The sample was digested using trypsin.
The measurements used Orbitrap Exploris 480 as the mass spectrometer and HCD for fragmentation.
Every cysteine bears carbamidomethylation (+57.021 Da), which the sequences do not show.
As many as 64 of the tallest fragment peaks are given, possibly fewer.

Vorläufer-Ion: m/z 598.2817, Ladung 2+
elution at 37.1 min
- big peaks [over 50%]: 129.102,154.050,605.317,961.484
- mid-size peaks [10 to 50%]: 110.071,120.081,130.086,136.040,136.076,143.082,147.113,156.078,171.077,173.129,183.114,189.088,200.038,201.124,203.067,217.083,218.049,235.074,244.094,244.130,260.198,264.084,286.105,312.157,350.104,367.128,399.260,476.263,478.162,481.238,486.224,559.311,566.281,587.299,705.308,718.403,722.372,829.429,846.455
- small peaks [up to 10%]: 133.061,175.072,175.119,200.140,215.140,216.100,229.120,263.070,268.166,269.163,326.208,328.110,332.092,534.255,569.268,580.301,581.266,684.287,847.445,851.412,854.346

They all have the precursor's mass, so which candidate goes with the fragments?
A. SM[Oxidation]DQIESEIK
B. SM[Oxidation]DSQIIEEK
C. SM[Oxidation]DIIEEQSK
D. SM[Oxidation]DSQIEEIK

Answer A: SM[Oxidation]DQIESEIK.

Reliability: 0.99
Fragment matches:
ion	m/z
y1-H2O+	129.102
y1-NH3+	130.086
y1+	147.113
b2-CH4SO+	171.077
b2+	235.074
y2+	260.198
b3-CH4SO+	286.105
b3-H2O+	332.092
b3+	350.104
y4+	476.263
b4+	478.162
y8++	481.238
p-CH4SO++	566.281
y5-H2O+	587.299
y5+	605.317
y6+	718.403
y7-NH3+	829.429
y7+	846.455
y8+	961.484